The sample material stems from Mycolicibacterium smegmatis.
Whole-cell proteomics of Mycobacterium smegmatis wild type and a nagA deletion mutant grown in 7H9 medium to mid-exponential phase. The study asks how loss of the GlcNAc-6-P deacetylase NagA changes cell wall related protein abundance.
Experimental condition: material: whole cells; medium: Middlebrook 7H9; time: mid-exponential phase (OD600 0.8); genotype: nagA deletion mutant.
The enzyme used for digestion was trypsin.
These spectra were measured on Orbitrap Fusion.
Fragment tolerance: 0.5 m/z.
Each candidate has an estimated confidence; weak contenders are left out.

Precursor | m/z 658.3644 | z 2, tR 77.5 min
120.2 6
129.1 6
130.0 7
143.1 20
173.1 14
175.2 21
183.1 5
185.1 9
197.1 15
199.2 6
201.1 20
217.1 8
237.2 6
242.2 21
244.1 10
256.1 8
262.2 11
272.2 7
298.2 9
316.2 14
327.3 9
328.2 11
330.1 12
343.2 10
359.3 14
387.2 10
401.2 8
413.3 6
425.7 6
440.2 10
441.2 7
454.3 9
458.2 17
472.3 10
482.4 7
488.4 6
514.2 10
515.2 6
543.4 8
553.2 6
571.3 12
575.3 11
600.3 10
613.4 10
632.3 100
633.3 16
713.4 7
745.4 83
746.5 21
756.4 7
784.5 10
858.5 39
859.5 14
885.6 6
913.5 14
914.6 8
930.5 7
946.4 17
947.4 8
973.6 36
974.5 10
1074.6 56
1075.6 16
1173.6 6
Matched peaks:
ion	m/z
y1	175.2
y3	359.3
y4	488.4
y5	575.3
y6	632.3
y7	745.4
y8	858.5
y9	973.6
y10	1074.6
y11	1173.6
b2	143.1
b3	242.2
b4	343.2
b5	458.2
b6	571.3
b5-H2O	440.2
b6-H2O	553.2
a6	543.4
a8	713.4
y6+i	633.3
y7+i	746.5
y8+i	859.5
y9+i	974.5
y10+i	1075.6
Leading candidate: AAVTDILGSELAR (confident, 99%)
Modified residues: none; Calculated mass: 1314.7143 Da; Precursor mass error: -0.1 ppm; Share of listed intensity explained: 60%; Bonds covered: 10 of 12; Source protein: Putative maltooligosyltrehalose synthase (MSMEG3192, A4ZHS7); Order taken from the database: L11-A12